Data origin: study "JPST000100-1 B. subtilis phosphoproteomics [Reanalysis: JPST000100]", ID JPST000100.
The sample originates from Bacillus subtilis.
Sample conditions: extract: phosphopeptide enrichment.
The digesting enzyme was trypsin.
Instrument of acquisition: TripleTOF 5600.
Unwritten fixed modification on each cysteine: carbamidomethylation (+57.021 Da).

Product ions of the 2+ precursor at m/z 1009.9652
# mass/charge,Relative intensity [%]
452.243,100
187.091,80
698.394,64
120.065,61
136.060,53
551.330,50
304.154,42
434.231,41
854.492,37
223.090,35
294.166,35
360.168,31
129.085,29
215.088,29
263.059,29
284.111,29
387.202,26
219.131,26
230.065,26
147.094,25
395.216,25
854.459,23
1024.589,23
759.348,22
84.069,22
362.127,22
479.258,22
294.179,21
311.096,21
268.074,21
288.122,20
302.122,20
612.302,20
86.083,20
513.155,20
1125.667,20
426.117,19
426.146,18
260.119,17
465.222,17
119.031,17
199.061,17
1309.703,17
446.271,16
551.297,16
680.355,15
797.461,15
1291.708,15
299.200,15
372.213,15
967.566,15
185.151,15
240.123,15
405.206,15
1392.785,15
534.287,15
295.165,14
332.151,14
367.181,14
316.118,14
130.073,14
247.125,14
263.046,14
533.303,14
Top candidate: DVSYM(+15.99)DS(+79.97)TGLGVFVGTFK [tentative] / DVSYM(+15.99)DST(+79.97)GLGVFVGTFK [speculative] / DVS(+79.97)YM(+15.99)DSTGLGVFVGTFK [speculative] / DVSY(+79.97)M(+15.99)DSTGLGVFVGTFK [speculative]
Organism: Bacillus subtilis; Observed mass: 2017.916 Da
Assigned peaks (first sequence): y2 = 294.179, y4 = 452.243, y5 = 551.330, y6 = 698.394, y7 = 797.461, y8 = 854.492, y9 = 967.566, y10 = 1024.589, y5-H2O = 533.303, y5-NH3 = 534.287, y13-H3PO4 = 1309.703